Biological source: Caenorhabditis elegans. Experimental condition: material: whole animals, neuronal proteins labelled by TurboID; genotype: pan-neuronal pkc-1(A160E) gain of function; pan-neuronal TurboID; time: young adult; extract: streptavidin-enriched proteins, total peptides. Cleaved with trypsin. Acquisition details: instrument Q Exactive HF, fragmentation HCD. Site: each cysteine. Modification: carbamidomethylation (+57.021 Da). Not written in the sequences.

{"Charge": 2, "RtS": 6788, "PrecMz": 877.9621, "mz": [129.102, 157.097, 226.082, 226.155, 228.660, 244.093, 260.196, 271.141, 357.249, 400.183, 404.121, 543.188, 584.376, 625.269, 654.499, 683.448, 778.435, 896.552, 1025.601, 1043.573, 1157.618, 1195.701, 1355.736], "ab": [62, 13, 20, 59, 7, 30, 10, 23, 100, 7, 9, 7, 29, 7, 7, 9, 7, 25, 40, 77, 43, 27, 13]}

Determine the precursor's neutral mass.
It is 1753.910 Da, since (m/z − 1.00728) × 2 gives that value.

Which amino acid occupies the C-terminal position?
The residue is leucine or isoleucine (L/I).

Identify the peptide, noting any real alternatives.
  GVNECGIEGGVVGGIPKL (firm, 99%)

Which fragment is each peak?
  129.102 a2
  157.097 b2
  226.082 internal NE-H2O
  226.155 internal PK
  244.093 internal NE
  260.196 y2
  271.141 b3
  357.249 y3
  400.183 b4
  404.121 internal NEC
  543.188 b5-NH3
  584.376 y6
  683.448 y7
  896.552 y10
  1025.601 y11
  1195.701 y13
  1355.736 y14